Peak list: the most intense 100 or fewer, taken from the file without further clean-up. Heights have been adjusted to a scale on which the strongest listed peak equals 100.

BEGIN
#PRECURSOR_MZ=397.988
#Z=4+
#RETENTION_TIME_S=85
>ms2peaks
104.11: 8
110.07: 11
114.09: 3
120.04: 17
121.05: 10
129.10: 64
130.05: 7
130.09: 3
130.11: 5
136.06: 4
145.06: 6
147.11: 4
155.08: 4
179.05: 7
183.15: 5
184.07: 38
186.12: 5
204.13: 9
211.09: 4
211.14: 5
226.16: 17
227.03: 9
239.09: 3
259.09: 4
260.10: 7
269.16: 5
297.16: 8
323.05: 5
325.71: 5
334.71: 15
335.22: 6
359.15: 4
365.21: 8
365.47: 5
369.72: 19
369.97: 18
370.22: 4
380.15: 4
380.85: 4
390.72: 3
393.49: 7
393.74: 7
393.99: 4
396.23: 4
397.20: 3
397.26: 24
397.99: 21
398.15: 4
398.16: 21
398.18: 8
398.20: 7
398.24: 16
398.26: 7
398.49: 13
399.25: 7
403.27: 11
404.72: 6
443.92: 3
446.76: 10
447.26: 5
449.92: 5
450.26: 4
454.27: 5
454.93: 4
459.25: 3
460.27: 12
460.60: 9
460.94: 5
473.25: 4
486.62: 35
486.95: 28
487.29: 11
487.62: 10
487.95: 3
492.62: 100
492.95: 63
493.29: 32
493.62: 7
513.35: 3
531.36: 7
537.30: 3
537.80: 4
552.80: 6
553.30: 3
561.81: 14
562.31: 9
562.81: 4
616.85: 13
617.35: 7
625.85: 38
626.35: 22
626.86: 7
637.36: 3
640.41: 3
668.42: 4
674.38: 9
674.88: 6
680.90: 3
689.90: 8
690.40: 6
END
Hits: {"LPKKTESHHKAKGK": "secure"}
Modifications: none
Calculated monoisotopic mass: 1587.9209 Da
Intensity explained: 60%
Cleavages seen: 10 of 13
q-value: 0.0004
Precursor neutral mass: 1587.923 Da
Order not fixed by the main ion series: T5-E6, S7-H8, A11-K12
Annotation:
492.62,y13+++
129.10,y1-H2O
492.95,y13+++ isotope
625.85,y11++
493.29,y13+++ 2nd isotope
626.35,y11++ isotope
397.99,precursor++++
369.72,y13++++
369.97,y13++++ isotope
226.16,internal PK
334.71,y6++
561.81,y10++
616.85,y11-H2O++
460.27,y12+++
487.29,internal KKTE
403.27,y4
110.07,imm(H)
446.76,y8++
562.31,y10++ isotope
204.13,y2
460.60,y12+++ isotope
689.90,y12++
393.49,precursor-H2O++++
493.62,y13+++ 3rd isotope
617.35,y11-H2O++ isotope
626.86,y11++ 2nd isotope
531.36,y5
393.74,precursor-H2O++++ isotope
552.80,y10-H2O++
690.40,y12++ isotope
335.22,y6++ isotope
460.94,y12+++ 2nd isotope
447.26,y8++ isotope
186.12,y2-H2O
183.15,a2
211.14,b2
130.11,y1-H2O isotope
370.22,y13++++ 2nd isotope
396.23,b10+++
393.99,precursor-H2O++++ 2nd isotope
668.42,y6
147.11,y1
562.81,y10++ 2nd isotope
130.09,y1-NH3
553.30,y10-H2O++ isotope
680.90,y12-H2O++

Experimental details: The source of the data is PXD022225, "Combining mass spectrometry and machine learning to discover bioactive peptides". The sample is from Mus musculus. A protease was not used on the sample before the peptides were measured. How were the ions fragmented? By HCD.